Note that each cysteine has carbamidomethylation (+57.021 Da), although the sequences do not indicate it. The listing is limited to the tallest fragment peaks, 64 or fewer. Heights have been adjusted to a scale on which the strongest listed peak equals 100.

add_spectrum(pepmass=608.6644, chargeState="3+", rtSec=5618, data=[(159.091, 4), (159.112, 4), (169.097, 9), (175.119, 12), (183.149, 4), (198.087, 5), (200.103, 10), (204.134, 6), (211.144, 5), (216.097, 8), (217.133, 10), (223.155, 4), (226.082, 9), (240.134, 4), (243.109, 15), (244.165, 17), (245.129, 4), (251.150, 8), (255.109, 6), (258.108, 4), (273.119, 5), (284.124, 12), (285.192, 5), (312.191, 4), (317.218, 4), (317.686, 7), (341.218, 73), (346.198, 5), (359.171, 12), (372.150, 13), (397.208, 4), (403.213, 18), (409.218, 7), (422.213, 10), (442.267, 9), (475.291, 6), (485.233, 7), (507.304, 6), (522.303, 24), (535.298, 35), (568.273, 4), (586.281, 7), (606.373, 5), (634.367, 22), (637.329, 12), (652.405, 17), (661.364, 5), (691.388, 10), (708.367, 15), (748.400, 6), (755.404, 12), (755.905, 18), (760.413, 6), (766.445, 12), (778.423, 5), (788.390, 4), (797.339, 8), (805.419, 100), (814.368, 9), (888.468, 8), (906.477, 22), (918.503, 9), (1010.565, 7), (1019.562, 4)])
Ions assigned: 169.097 int(PA), 175.119 y(1), 183.149 int(LP-28), 198.087 int(SQ-18), 211.144 int(LP), 216.097 int(SQ), 223.155 a(2), 251.150 b(2), 255.109 int(GSQ-18), 273.119 int(GSQ), 284.124 int(PAD), 317.686 b(6)(2+), 346.198 b(7)(2+), 397.208 int(LPAD), 403.213 y(7)(2+), 409.218 y(3), 422.213 b(4), 507.304 a(5), 522.303 y(4), 535.298 b(5), 606.373 a(6), 634.367 b(6), 637.329 y(5), 691.388 b(7), 708.367 y(6), 760.413 b(8)-18, 778.423 b(8), 788.390 y(7)-17, 805.419 y(7), 888.468 b(9)-18, 906.477 b(9), 918.503 y(8), 1019.562 b(10)
Peptide candidates:
* HLGNLVGSQLPADLYAR (0.99)
Molecular formula: C81H130N24O24
Mass error: +1.3 ppm
Backbone bonds with an ion: 13 of 16
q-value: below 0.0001
Measured neutral mass: 1822.971 Da
Order taken from the database: H1-L2, G3-N4, Y15-A16
Apparently also in the isolation window: NQELTNNPFNPLTPPK [z=3] - 243.109 b(2), 244.165 y(2), 341.218 y(3), 372.150 b(3), 442.267 y(4), 485.233 b(4), 586.281 b(5), 652.405 y(6), 766.445 y(7), 814.368 b(7), 1010.565 y(9)

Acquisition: The study's record names Alteromonas macleodii and Ruegeria pomeroyi DSS-3. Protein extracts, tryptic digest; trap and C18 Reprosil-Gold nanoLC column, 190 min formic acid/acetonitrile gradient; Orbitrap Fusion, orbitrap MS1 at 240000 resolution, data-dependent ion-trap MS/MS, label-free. Sample conditions: strain: DSS-3; material: cells; medium: acetate. The sample was digested using trypsin. Instrument used: Orbitrap Fusion.